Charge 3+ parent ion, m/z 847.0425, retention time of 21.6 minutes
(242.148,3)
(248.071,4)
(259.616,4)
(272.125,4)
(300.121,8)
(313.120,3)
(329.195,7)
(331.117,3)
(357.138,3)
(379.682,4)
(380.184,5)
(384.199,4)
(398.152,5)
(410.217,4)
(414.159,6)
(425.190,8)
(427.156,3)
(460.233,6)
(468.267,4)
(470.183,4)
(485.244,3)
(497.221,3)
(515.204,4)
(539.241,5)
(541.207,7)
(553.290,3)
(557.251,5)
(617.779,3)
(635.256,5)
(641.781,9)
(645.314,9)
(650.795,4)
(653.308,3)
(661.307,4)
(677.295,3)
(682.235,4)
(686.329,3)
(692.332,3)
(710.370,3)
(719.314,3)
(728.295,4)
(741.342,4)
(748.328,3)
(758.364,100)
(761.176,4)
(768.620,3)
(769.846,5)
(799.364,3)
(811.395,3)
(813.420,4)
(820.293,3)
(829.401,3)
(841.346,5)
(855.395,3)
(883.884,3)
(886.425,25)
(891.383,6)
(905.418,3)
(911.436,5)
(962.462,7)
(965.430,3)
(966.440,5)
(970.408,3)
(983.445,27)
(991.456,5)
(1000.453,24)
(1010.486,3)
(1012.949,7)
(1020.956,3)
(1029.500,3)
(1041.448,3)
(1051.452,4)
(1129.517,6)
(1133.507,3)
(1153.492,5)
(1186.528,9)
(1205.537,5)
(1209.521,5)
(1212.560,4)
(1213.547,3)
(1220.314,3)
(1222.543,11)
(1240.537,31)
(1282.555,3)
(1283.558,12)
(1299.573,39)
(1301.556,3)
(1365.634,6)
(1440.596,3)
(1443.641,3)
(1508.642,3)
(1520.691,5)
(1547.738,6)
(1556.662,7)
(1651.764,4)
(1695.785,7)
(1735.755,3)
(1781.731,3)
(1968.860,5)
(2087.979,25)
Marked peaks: 329.20 is y3 | 460.23 is y4 | 645.31 is y6 | 758.36 is y7 | 379.68 is y7^2+ | 829.40 is y8 | 886.43 is y9 | 1000.45 is y10 | 1129.52 is y11 | 1186.53 is y12 | 1299.57 is y13 | 1443.64 is y15 | 1556.66 is y16 | 1012.95 is y21^2+ | 1133.51 is y24^2+ | 515.20 is b6 | 983.45 is b11 | 1153.49 is b13 | 1240.54 is b14 | 677.30 is b15^2+ | 1781.73 is b20 | 891.38 is b20^2+ | 741.34 is y7-NH3 | 1282.56 is y13-NH3 | 641.78 is y13-NH3^2+ | 769.85 is y16-H2O^2+ | 313.12 is b4-H2O | 965.43 is b11-H2O | 1222.54 is b14-H2O | 272.13 is TGP[Oxidation] internal | 300.12 is GEP[Oxidation] internal | 357.14 is GEP[Oxidation]G internal | 414.16 is P[Oxidation]GEN internal
Rank 1: GDTGP[Oxidation]AGPKGEP[Oxidation]GSP[Oxidation]GENGAP[Oxidation]GQMGPR (uncertain) / GDTGPAGP[Oxidation]KGEP[Oxidation]GSP[Oxidation]GENGAP[Oxidation]GQMGPR (outside chance)

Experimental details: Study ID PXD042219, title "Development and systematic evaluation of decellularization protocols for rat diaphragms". Sample: Rattus norvegicus. Proteins were digested with trypsin. The experiment used impact II as its mass spectrometer.